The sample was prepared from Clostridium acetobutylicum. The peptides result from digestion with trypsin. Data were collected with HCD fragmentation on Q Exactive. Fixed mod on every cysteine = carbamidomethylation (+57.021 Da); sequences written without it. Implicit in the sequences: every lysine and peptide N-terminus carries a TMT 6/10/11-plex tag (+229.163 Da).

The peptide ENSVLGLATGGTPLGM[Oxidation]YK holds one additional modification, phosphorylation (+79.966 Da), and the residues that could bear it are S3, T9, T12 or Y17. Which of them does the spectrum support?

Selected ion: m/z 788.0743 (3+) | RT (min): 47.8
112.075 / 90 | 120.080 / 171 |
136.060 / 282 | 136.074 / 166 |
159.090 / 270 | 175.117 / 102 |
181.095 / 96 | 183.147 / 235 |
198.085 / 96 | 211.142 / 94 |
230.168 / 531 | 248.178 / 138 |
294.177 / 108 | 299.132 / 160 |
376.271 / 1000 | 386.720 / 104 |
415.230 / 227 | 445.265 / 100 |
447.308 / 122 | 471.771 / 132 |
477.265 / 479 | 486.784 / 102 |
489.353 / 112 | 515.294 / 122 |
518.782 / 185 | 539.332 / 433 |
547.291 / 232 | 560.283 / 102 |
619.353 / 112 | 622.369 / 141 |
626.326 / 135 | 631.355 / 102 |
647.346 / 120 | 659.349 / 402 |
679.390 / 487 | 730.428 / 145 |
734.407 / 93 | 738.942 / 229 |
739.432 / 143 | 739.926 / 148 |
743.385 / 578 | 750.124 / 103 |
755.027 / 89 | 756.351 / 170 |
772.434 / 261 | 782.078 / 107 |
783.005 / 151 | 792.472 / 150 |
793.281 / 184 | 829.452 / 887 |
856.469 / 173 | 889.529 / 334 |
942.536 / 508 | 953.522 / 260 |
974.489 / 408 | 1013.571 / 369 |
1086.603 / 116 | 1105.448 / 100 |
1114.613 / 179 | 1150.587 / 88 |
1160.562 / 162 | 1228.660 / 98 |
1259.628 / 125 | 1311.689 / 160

The site is T12, that is, ENSVLGLATGGT[Phospho]PLGM[Oxidation]YK. The ions b_9 at 1114.613 and b_11 at 1228.660 fit T12 and not T9. A fit to y_6++ at 477.265, y_2 at 539.332 and y_4 at 743.385 is obtained with T12 and not with Y17. With the modification on T12 there is a fit to b_4 at 659.349, b_6 at 829.452 and b_7 at 942.536; with it on S3 there is not.

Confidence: almost certain, 99%
Ions assigned:
* 136.074 = Y immonium
* 183.147 = internal-PL-CO
* 211.142 = internal-PL
* 230.168 = intact tag
* 376.271 = y_1
* 445.265 = y_6-CH4SO++
* 477.265 = y_6++
* 518.782 = y_7-H3PO4++
* 539.332 = y_2
* 547.291 = y_8-H3PO4++
* 560.283 = b_3
* 622.369 = y_3-CH4SO
* 626.326 = y_10-H3PO4++
* 631.355 = a_4
* 659.349 = b_4
* 679.390 = y_4-CH4SO
* 743.385 = y_4
* 772.434 = b_5
* 792.472 = y_5-CH4SO
* 829.452 = b_6
* 856.469 = y_5
* 889.529 = y_6-CH4SO
* 942.536 = b_7
* 953.522 = y_6
* 1013.571 = b_8
* 1114.613 = b_9
* 1228.660 = b_11
* 1311.689 = b_12-H3PO4